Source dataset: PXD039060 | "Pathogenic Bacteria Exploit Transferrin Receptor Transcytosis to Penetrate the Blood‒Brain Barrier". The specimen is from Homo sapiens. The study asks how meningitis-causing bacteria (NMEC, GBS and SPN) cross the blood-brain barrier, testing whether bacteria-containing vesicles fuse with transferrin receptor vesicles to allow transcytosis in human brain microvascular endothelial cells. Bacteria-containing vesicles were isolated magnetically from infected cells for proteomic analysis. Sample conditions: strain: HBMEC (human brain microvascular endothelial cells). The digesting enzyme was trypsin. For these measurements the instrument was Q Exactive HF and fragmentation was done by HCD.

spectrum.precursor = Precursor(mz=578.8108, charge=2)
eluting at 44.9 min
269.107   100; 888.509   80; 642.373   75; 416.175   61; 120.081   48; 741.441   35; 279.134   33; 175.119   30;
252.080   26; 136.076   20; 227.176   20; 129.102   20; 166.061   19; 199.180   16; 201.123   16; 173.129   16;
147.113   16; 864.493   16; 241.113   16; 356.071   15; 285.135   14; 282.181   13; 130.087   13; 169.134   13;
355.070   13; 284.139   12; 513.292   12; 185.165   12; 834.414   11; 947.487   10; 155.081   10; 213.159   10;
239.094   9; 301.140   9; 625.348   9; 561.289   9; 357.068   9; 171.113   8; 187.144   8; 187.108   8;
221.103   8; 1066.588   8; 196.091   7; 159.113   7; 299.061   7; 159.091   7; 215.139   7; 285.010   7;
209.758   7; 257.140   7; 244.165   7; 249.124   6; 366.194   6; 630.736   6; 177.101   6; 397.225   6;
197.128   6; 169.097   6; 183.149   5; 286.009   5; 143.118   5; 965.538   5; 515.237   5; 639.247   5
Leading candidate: MHFVPWLAR (confident, 99%)
Mods: none
Formula: C56H81N15O10S
Calculated mass: 1155.6012 Da
Mass error: +5.1 ppm
Matched intensity: 51%
Neutral mass: 1155.607 Da
Residues whose order the peaks leave open: P5-A8
Explained peaks: [(120.081, "immonium F"), (159.091, "immonium W"), (169.134, "internal VP-CO"), (175.119, "y1"), (197.128, "internal VP"), (241.113, "a2"), (257.140, "internal HF-CO"), (269.107, "b2"), (284.139, "internal PW"), (285.135, "internal HF"), (397.225, "internal PWL"), (416.175, "b3"), (513.292, "y8++"), (625.348, "y5-NH3"), (642.373, "y5"), (741.441, "y6"), (888.509, "y7")]